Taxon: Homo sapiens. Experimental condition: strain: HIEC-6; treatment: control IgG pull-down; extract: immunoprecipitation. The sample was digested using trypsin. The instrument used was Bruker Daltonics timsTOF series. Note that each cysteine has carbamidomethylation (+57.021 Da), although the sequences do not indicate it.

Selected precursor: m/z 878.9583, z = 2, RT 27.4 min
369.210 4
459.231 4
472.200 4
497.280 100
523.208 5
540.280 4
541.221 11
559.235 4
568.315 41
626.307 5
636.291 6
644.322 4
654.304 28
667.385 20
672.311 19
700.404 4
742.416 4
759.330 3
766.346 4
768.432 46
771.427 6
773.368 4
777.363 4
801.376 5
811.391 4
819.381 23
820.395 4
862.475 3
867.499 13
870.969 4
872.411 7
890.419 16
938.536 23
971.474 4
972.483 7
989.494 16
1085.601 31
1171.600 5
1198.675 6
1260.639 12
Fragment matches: 497.280 -> y5, 768.432 -> y8, 568.315 -> y6, 1085.601 -> y11, 654.304 -> b7-H2O, 938.536 -> y10, 819.381 -> b8, 667.385 -> y7, 672.311 -> b7, 989.494 -> b10, 890.419 -> b9, 867.499 -> y9, 1260.639 -> b13, 541.221 -> b6-H2O, 872.411 -> b9-H2O, 1198.675 -> y12, 801.376 -> b8-H2O, 1171.600 -> b12-H2O, 472.200 -> b5, 369.210 -> internal TVAP, 971.474 -> b10-H2O, 742.416 -> y15++, 644.322 -> a7, 559.235 -> b6
Leading candidate: (+42.01)-SSGPTSLFAVTVAPPGAR [favoured]
Observed mass: 1755.902 Da